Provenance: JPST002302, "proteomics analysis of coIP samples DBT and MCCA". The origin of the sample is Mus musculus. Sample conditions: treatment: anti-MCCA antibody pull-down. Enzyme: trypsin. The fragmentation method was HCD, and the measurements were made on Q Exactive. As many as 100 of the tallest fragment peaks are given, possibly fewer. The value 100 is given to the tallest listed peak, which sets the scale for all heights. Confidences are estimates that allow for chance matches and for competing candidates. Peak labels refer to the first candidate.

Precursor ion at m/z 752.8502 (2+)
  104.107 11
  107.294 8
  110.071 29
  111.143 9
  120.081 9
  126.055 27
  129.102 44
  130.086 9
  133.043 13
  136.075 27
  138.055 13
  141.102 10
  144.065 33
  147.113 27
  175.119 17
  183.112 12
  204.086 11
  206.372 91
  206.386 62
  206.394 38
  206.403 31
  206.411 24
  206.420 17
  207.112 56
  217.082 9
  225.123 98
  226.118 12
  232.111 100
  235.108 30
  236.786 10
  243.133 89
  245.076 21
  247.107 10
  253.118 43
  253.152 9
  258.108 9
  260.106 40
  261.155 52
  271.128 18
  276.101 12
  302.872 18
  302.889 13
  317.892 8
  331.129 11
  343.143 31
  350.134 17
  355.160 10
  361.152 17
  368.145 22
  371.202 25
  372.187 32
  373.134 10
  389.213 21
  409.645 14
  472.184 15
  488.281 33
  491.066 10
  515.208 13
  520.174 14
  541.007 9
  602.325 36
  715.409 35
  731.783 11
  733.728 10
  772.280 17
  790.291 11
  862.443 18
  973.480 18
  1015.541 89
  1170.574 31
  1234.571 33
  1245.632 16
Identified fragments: {"243.133": "a(2)", "261.155": "y(2)", "129.102": "y(1)-H2O", "253.118": "b(2)-H2O", "602.325": "y(5)", "715.409": "y(6)", "1234.571": "y(10)", "144.065": "a(1)", "488.281": "y(4)", "372.187": "y(3)-NH3", "1170.574": "y(10)-CH4SO", "147.113": "y(1)", "371.202": "y(3)-H2O", "368.145": "b(3)-H2O", "389.213": "y(3)", "973.480": "y(8)-NH3", "862.443": "y(7)", "271.128": "b(2)", "772.280": "b(6)-H2O", "520.174": "int(DEQM[Oxidation])", "790.291": "b(6)", "373.134": "int(DEQ)", "130.086": "y(1)-NH3"}
Top candidate: [Acetyl]-EVDEQM[Oxidation]LNVQNK
Certainty: long shot
Neutral mass: 1503.686 Da